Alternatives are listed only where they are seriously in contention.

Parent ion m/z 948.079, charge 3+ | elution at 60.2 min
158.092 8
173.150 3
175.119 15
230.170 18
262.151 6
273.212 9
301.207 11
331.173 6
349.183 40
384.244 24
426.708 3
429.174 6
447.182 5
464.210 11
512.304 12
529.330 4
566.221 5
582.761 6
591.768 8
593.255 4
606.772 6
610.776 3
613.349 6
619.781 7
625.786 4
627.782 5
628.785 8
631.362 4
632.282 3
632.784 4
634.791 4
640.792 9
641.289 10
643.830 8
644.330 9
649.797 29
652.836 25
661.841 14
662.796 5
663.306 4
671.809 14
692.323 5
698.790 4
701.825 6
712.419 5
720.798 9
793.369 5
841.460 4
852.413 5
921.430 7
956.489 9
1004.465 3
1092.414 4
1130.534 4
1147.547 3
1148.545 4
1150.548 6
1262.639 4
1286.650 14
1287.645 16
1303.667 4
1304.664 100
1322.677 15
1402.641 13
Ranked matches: not identified
Neutral mass: 2841.215 Da

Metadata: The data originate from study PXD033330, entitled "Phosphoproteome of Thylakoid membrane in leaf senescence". Source species: Arabidopsis thaliana. The sample: material: leaf thylakoid membrane; extract: phosphopeptides (Fe3+-NTA IMAC enrichment); fraction: 03. enzyme=trypsin. Instrument | Q Exactive.